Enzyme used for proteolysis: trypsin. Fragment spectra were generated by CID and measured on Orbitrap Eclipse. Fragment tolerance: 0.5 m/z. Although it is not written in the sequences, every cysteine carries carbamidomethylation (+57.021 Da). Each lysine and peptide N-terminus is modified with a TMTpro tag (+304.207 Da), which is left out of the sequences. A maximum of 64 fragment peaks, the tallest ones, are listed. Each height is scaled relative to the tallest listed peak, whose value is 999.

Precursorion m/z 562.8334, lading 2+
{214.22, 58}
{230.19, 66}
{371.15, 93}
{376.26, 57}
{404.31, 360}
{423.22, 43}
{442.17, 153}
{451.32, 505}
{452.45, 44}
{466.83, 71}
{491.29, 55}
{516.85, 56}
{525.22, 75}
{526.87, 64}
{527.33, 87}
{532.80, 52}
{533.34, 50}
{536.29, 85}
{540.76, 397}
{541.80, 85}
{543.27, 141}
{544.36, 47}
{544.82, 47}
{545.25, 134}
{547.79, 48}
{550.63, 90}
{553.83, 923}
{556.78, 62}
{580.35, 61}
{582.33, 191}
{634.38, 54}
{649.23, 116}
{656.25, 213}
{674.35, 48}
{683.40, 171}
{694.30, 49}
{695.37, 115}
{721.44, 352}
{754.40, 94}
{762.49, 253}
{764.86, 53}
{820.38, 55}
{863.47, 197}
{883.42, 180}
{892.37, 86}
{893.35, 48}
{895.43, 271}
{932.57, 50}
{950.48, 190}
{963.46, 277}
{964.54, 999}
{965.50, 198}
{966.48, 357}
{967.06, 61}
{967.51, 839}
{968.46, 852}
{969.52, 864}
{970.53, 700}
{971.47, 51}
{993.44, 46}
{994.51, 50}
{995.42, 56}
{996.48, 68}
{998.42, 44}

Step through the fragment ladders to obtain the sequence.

The neutral mass is 1123.652 Da for the 2+ precursor at m/z 562.8334.

y ladder, read from the C-terminal end, beginning with water plus a proton (19.018):
y? 533.34: +514.32 = residues left unassigned
y? 634.38: +101.04 = T
y? 721.44: +87.06 = S
MH+ exceeds the last y ion by 403.22, corresponding to V with the terminal +304.21

b fragments, read from the N-terminus, starting with one proton (1.007):
b1 404.31: +403.30 = V with the terminal +304.21
b2 491.29: +86.98 = S
b4 649.23: +157.94 = possibly A + S, or G + T
b5 762.49: +113.26 = L/I
b6 863.47: +100.98 = T
b7 950.48: +87.01 = S
Last b ion to whole peptide (MH+, less water): 156.17 = R

Given the precursor mass, the b ion at 649.23 and the y ion at 533.34 break bonds that are 56.90 apart: G

We match the spectrum to VSTGLTSR, calculated mass 1123.652 Da. Caveat: nothing in these steps tells L from I.

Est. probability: 0.99
Matched peaks: 533.34 -> y5 | 634.38 -> y6 | 721.44 -> y7 | 404.31 -> b1 | 491.29 -> b2 | 649.23 -> b4 | 762.49 -> b5 | 863.47 -> b6 | 950.48 -> b7 | 932.57 -> b7-H2O | 376.26 -> a1 | 553.83 -> precursor-H2O²⁺